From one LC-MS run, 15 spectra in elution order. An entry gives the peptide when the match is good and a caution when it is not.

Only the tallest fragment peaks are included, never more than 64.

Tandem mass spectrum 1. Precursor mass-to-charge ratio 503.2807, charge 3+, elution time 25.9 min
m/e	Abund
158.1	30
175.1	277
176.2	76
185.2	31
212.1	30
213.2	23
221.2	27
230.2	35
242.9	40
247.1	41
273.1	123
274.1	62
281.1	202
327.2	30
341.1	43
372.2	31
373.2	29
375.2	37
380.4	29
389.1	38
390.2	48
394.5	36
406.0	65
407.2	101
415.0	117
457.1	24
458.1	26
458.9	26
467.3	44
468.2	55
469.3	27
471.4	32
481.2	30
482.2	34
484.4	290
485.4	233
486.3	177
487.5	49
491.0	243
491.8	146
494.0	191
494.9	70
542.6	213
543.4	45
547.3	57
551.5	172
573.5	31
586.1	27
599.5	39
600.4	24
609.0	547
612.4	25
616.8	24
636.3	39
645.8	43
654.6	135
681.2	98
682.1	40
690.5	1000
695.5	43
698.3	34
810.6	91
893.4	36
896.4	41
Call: KYN[Deamidated]QYPTKPVIR
Confidence: firm, 99%
Bond coverage: 7 of 11 | Organism: Staphylococcus aureus | Order not shown by the fragments: Q4-Y5, P6-T7, P9-I11
What each peak is:
ion	m/z
y(1)	175.1
y(7)^2	406.0
b(3)	407.2
y(4)	484.4
y(9)-18^2	542.6
y(9)^2	551.5
y(10)^2	609.0
y(5)	612.4
y(11)^2	690.5
b(5)	698.3
y(7)	810.6
b(7)	896.4

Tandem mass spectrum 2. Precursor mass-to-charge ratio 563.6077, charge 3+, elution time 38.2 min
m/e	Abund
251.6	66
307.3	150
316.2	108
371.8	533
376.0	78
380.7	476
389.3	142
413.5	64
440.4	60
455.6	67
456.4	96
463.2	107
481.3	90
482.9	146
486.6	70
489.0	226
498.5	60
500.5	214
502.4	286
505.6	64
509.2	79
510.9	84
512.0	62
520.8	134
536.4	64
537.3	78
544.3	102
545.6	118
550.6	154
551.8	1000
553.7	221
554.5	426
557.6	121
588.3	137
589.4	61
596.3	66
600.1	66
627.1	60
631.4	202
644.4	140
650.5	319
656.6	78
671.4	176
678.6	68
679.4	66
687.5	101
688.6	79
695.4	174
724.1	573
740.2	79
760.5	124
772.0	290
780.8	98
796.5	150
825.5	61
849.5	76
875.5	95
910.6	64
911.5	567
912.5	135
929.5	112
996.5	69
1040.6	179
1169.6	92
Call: ELFH[Carbamidomethyl]ETDEEINKK
Confidence: tentative, 45%
Other candidates: ELFHE[Carbamidomethyl]TDEEINKK (speculative, 25%); none of these (speculative, 30%)
These differ only in where the modification sits.
What each peak is (first sequence):
ion	m/z
y(4)^2	251.6
y(5)^2	316.2
y(6)-18^2	371.8
y(6)^2	380.7
y(3)	389.3
b(7)-18^2	456.4
y(8)^2	489.0
y(4)	502.4
b(8)-18^2 or y(12)^3	520.8
y(9)-18^2	544.3
y(9)^2	553.7
y(5)	631.4
y(10)^2	650.5
b(5)-18	695.4
y(11)^2	724.1
y(6)	760.5
y(12)^2	780.8
b(6)-18	796.5
y(7)	875.5
b(7)-18	911.5
b(7)-18 iso1	912.5
b(7)	929.5
b(8)-18	1040.6
b(9)-18	1169.6

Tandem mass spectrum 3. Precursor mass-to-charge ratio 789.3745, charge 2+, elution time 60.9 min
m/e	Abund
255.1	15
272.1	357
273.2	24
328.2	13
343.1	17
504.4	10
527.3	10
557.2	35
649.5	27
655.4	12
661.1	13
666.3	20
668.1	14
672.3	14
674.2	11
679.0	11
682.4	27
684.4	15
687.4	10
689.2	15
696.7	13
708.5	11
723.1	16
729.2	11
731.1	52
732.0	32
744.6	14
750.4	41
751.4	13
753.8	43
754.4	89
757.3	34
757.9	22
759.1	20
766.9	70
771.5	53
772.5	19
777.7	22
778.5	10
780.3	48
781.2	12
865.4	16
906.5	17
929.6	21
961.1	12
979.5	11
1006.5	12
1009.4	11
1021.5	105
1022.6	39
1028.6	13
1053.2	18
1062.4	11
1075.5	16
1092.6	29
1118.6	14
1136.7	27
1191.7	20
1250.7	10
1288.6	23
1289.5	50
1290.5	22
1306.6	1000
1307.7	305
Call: DVLNN[Deamidated]DKEVYDPR
Confidence: fair, 80%
Other candidates: DVLN[Deamidated]NDKEVYDPR (speculative, 20%)
These differ only in where the modification sits.
Organism: Staphylococcus aureus
What each peak is (first sequence):
ion	m/z
y(2)	272.1
b(5)	557.2
y(5)	649.5
y(11)^2	682.4
b(8)	929.6
y(8)	1021.5
y(8) iso1	1022.6
y(9)	1136.7
b(11)-18	1288.6
b(11)-17	1289.5
b(11)-17 iso1	1290.5
b(11)	1306.6
b(11) iso1	1307.7

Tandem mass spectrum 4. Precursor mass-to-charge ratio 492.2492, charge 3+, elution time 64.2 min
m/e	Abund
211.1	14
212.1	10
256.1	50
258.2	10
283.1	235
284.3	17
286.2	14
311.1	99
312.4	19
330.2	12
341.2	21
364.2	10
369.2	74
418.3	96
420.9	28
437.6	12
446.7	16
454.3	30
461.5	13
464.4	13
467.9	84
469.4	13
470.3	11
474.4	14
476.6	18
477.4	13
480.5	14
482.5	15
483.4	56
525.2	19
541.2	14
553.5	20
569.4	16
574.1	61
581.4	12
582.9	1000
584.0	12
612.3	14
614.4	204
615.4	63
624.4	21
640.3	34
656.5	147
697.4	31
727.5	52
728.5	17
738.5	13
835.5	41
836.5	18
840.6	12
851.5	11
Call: YFN[Deamidated]DVPNAVAHVK
Confidence: firm, 99%
Bond coverage: 8 of 12 | Organism: Staphylococcus aureus | Order not shown by the fragments: N3-D4, A10-K13
What each peak is:
ion	m/z
a(2)	283.1
b(2)	311.1
b(6)^2	369.2
y(8)^2	418.3
y(4)	454.3
y(9)^2	467.9
y(5)	553.5
y(11)^2	582.9
y(6)	624.4
b(5)	640.3
y(12)^2	656.5
y(8)	835.5
y(8) iso1	836.5

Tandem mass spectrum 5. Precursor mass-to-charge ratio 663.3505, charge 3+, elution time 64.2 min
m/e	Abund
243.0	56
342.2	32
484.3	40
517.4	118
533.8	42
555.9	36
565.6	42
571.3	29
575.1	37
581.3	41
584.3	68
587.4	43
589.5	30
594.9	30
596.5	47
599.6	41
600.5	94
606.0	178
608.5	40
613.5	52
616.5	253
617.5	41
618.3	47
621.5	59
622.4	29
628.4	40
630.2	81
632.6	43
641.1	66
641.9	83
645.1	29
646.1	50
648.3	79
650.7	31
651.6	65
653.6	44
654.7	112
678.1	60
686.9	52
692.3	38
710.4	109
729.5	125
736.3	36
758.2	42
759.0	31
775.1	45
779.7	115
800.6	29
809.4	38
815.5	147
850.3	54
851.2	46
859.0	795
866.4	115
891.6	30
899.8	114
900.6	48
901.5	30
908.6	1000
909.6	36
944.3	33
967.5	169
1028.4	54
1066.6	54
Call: TAVSNNADNKN[Deamidated]ELVSLAVK
Confidence: tentative, 40%
Other candidates: TAVSNNADN[Deamidated]KNELVSLAVK (tentative, 40%); TAVSNN[Deamidated]ADNKNELVSLAVK (speculative, 10%); TAVSN[Deamidated]NADNKNELVSLAVK (speculative, 5%)
These differ only in where the modification sits.
Organism: Staphylococcus aureus
What each peak is (first sequence):
ion	m/z
y(5)	517.4
b(6)	587.4
y(17)^3	606.0
y(11)^2	608.5
y(6)	616.5
y(6) iso1	617.5
b(13)^2	686.9
y(7)	729.5
b(15)^2	779.7
y(15)^2	815.5
y(16)^2	859.0
y(17)-18^2 or y(17)-17^2	899.8
y(17)^2	908.6

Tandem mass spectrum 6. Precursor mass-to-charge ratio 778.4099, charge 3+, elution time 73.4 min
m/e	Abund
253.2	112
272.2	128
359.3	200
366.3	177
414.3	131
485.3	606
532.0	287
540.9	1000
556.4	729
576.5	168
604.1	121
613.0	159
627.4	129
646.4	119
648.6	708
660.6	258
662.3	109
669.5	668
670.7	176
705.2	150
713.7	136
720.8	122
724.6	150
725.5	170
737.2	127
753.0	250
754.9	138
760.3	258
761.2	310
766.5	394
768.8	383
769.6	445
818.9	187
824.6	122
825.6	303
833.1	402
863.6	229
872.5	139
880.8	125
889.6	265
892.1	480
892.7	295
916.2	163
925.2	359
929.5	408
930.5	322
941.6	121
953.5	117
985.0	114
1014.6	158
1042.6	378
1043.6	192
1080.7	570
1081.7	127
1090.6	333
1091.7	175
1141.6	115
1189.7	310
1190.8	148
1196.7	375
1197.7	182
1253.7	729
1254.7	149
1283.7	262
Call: YGSGSVFMK[Carbamidomethyl]PAAPGTGVIAGGPVR
Confidence: tentative, 55%
Other candidates: YGSGSVFM[Carbamidomethyl]KPAAPGTGVIAGGPVR (speculative, 20%); none of these (speculative, 25%)
These differ only in where the modification sits.
What each peak is (first sequence):
ion	m/z
y(5)	485.3
y(12)-18^2	532.0
y(12)^2	540.9
y(6)	556.4
y(13)^2	576.5
b(12)^2	627.4
y(15)^2	660.6
y(7)	669.5
y(7) iso1	670.7
y(16)^2	753.0
b(15)^2	754.9
y(17)^2	818.9
y(9)	825.6
b(17)^2	833.1
b(18)^2	889.6
y(18)^2	892.1
b(19)-18^2	916.2
b(19)^2	925.2
y(19)^2	941.6
b(20)^2	953.5
y(20)^2	985.0
b(9)	1014.6
y(12)	1080.7
y(12) iso1	1081.7
b(12)	1253.7
b(12) iso1	1254.7

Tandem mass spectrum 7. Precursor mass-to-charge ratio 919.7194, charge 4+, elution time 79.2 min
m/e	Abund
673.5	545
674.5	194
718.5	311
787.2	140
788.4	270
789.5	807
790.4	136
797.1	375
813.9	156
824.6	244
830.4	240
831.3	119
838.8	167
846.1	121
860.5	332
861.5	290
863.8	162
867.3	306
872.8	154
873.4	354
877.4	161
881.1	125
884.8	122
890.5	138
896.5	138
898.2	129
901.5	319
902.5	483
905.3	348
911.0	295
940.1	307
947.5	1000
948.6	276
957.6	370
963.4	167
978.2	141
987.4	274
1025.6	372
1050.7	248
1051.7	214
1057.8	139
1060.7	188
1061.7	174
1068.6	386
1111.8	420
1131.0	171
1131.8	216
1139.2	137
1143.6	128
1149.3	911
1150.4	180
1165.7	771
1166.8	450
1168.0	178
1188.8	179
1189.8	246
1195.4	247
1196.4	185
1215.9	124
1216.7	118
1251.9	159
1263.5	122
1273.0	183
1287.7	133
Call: VAVEALHENSQKVENK[Carbamidomethyl]NEIAQVGAISAADEEIGR
Confidence: speculative, 25%
Other candidates: VAVEALHENSQK[Carbamidomethyl]VENKNEIAQVGAISAADEEIGR (speculative, 15%); VAVEALHENSQKVENKNE[Carbamidomethyl]IAQVGAISAADEEIGR (speculative, 10%); VAVEALH[Carbamidomethyl]ENSQKVENKNEIAQVGAISAADEEIGR (speculative, 5%); none of these (tentative, 45%)
These differ only in where the modification sits.
What each peak is (first sequence):
ion	m/z
y(6)	718.5
y(7)	789.5
y(7) iso1	790.4
y(8)	860.5
y(25)^3	905.3
y(9)	947.5
y(9) iso1	948.6
b(29)^3	1025.6
b(10)	1050.7
y(10)	1060.7
b(30)^3	1068.6
y(11)	1131.8
b(32)^3	1149.3
y(12)	1188.8
b(21)^2	1195.4
y(13)	1287.7

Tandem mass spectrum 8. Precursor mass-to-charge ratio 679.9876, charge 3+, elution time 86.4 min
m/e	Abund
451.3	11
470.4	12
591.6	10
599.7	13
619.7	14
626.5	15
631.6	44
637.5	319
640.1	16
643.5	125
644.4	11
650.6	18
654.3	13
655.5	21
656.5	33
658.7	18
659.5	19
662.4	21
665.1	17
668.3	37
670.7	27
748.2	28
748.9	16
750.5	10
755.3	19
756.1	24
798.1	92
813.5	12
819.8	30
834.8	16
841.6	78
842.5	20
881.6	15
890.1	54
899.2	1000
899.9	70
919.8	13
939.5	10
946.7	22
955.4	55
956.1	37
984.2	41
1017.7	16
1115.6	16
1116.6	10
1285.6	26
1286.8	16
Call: AGIN[Deamidated]SVQELADKSEADMMK
Confidence: fair, 70%
Other candidates: AGINSVQ[Deamidated]ELADKSEADMMK (speculative, 25%)
These differ only in where the modification sits.
Organism: Staphylococcus aureus
What each peak is (first sequence):
ion	m/z
y(17)^3	637.5
a(7)	643.5
y(18)^3	656.5
y(13)^2	748.2
y(14)^2	798.1
y(15)^2	841.6
y(16)-18^2	890.1
y(16)^2	899.2
y(17)^2	955.4
y(18)^2	984.2

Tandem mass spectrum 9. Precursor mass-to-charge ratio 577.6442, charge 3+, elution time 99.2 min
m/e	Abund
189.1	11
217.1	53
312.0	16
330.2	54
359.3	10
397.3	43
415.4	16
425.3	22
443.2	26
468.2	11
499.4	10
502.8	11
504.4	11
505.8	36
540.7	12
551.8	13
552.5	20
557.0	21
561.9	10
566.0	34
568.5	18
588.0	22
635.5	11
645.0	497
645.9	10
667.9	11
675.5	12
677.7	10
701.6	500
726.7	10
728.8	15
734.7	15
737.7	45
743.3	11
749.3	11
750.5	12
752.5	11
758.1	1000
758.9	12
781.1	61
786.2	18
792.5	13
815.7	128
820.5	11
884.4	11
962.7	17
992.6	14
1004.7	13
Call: TDLINAVAEQ[Deamidated]ADLTKK
Confidence: good, 90%
Bond coverage: 5 of 15 | Organism: Staphylococcus aureus | Order not shown by the fragments: A6-K16
What each peak is:
ion	m/z
b(2)	217.1
b(3)	330.2
b(4)-18	425.3
b(4)	443.2
y(14)^3	505.8
y(11)^2	588.0
y(12)^2	645.0
y(13)^2	701.6
y(14)^2	758.1
y(15)^2	815.7

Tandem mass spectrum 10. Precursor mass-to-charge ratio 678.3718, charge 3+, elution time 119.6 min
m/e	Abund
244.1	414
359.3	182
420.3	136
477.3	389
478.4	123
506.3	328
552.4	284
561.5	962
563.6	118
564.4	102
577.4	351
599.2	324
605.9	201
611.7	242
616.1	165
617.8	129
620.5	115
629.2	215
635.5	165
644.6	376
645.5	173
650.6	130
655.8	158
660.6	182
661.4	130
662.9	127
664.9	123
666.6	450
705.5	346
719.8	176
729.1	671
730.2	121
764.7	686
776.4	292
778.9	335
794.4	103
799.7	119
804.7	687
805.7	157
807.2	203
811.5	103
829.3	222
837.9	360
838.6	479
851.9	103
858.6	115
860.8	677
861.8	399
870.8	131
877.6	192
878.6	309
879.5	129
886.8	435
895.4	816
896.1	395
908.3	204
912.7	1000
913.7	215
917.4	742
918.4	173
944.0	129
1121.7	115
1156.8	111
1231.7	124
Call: SLIN[Deamidated]KEILPFTAQAFDPK
Confidence: good, 95%
Bond coverage: 12 of 17 | Organism: Staphylococcus aureus | Order not shown by the fragments: S1-L2, N4-I7, P9-F10
What each peak is:
ion	m/z
y(2)	244.1
y(3)	359.3
y(4)	506.3
y(10)^2	561.5
y(5)	577.4
y(11)^2	617.8
b(11)-18^2	620.5
b(12)^2	664.9
y(6)	705.5
b(13)^2	729.1
b(14)^2	764.7
y(7)	776.4
b(7)	799.7
b(15)^2	837.9
y(15)^2	860.8
y(8)	877.6
b(16)^2	895.4
b(8)	912.7
b(8) iso1	913.7
y(16)^2	917.4
b(17)^2	944.0
y(10)	1121.7
b(10)	1156.8

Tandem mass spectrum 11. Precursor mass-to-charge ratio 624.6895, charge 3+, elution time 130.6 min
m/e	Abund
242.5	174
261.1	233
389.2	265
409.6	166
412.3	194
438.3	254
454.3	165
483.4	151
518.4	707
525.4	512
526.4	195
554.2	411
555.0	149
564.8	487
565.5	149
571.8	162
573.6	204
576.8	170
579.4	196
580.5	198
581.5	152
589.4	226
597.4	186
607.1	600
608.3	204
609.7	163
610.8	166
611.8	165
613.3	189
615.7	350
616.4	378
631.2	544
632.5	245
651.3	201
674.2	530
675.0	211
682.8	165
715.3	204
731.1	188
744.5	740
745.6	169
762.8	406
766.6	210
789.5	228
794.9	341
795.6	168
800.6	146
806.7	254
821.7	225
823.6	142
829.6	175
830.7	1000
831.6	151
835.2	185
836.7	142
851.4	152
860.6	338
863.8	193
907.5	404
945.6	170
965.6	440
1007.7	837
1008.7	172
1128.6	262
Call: IVQALPTIQ[Deamidated]YIIEQGGK
Confidence: firm, 98%
Bond coverage: 13 of 16 | Organism: Staphylococcus aureus | Order not shown by the fragments: I1-V2, P6-I8
What each peak is:
ion	m/z
y(3)	261.1
y(4)	389.2
b(4)	412.3
y(8)^2	454.3
b(9)^2	483.4
y(5)	518.4
b(5)	525.4
b(5) iso1	526.4
b(10)^2	564.8
y(6)-18	613.3
y(6)	631.2
y(12)^2	674.2
y(13)^2	731.1
y(7)	744.5
y(7) iso1	745.6
y(14)^2	766.6
b(14)^2	806.7
y(15)^2	830.7
b(15)^2	835.2
b(8)	836.7
b(16)^2	863.8
y(8)	907.5
b(9)	965.6
b(10)	1128.6

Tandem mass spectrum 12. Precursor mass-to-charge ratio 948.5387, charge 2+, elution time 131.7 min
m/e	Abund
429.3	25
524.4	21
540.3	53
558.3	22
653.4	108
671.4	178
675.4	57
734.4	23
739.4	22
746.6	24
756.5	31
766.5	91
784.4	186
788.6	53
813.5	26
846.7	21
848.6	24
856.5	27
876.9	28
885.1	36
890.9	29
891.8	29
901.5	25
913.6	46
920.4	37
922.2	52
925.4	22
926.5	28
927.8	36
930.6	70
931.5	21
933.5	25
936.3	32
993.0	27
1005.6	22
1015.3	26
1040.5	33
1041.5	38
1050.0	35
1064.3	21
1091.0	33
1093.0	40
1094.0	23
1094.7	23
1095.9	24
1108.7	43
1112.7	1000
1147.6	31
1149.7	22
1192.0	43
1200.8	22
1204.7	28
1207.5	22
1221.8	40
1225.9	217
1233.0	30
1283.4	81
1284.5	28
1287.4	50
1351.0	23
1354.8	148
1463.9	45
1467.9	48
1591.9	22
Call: no reliable match

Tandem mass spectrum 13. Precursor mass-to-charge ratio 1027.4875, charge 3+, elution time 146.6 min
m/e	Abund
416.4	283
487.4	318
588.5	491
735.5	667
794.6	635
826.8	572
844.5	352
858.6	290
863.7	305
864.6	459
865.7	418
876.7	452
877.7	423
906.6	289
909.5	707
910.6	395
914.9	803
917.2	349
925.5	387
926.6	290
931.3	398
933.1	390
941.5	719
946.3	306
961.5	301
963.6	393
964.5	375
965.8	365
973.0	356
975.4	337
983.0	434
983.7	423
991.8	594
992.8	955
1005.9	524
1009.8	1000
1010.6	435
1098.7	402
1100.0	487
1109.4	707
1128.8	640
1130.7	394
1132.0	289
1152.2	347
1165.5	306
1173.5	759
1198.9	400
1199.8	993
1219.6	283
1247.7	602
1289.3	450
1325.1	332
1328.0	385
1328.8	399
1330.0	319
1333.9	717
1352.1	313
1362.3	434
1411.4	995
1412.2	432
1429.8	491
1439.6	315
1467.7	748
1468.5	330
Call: GKENAFFDPNTEMGLTETAYQ[Deamidated]FTAGVLK
Confidence: good, 85%
Other candidates: none of these (speculative, 15%)
Bond coverage: 12 of 27 | Order not shown by the fragments: G1-D8, P9-L15, A19-Y20, G25-V26
What each peak is:
ion	m/z
y(4)	416.4
y(5)	487.4
y(6)	588.5
y(7)	735.5
b(15)^2	826.8
y(8)	864.6
b(8)	909.5
b(8) iso1	910.6
b(17)^2	941.5
y(10)	1098.7
b(21)^2	1173.5
y(11)	1199.8
y(12)	1328.8
y(12) iso1	1330.0
b(26)^2	1411.4
y(13)	1429.8
b(27)^2	1467.7

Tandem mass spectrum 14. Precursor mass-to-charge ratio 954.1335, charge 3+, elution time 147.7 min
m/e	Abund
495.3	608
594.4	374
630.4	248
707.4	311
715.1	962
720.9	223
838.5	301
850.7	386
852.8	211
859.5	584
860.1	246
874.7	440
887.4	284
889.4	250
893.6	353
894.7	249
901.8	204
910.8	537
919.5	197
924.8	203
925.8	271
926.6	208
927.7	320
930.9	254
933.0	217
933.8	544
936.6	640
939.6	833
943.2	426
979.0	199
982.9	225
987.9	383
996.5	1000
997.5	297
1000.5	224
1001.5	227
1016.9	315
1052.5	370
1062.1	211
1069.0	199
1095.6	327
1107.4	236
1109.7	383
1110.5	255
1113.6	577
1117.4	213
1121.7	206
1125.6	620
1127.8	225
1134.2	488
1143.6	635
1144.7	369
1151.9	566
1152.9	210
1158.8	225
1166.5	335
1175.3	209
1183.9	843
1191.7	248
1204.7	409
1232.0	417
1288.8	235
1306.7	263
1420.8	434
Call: unknown

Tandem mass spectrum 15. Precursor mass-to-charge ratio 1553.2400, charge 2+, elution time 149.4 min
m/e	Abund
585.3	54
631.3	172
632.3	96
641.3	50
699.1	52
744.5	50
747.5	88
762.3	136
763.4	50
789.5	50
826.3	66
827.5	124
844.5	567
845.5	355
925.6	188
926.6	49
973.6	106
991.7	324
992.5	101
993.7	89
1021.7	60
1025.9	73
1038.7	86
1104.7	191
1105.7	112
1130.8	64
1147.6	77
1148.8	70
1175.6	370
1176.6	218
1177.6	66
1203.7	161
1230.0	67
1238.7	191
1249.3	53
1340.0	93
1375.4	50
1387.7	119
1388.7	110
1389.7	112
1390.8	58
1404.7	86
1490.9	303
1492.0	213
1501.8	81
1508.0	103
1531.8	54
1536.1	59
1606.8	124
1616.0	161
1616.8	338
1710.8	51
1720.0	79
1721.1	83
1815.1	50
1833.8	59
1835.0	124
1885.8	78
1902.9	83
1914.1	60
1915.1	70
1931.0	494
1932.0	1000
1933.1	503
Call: [Carbamidomethyl]-IEESDMYLHPDLDTWVIFPWTAGQGK
Confidence: fair, 70%
Other candidates: none of these (speculative, 30%)
What each peak is:
ion	m/z
b(5)	631.3
b(6)-18	744.5
y(7)	747.5
b(6)	762.3
b(6) iso1	763.4
y(8)-17	827.5
y(8)	844.5
y(8) iso1	845.5
b(7)	925.6
b(7) iso1	926.6
y(9)-18	973.6
y(9)	991.7
y(9) iso1	992.5
y(10)	1104.7
y(10) iso1	1105.7
a(9)	1147.6
b(9)	1175.6
b(9) iso1	1176.6
y(11)	1203.7
b(11)	1387.7
b(11) iso1	1388.7
y(12)	1389.7
y(12) iso1	1390.8
y(13)	1490.9
y(13) iso1	1492.0
b(15)	1902.9
y(17)-17	1914.1
y(17)-17 iso1	1915.1
y(17)	1931.0

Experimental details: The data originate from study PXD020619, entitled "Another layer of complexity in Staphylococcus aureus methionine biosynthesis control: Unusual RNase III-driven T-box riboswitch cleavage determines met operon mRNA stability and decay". Taxon: Staphylococcus aureus subsp. aureus str. Newman. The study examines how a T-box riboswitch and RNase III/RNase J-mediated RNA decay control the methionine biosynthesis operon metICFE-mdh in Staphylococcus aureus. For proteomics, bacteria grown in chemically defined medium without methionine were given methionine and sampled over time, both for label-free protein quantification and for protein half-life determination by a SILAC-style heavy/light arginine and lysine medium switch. Experimental condition: strain: Newman; material: cells; medium: chemically defined medium without methionine; treatment: methionine addition after methionine deprivation; dose: 10 mM methionine; time: 240 min after methionine addition; method: Orbitrap Elite, label-free. Digested with trypsin. Acquired with CID fragmentation. Fragments were measured at unit resolution, so match them within 0.5 m/z.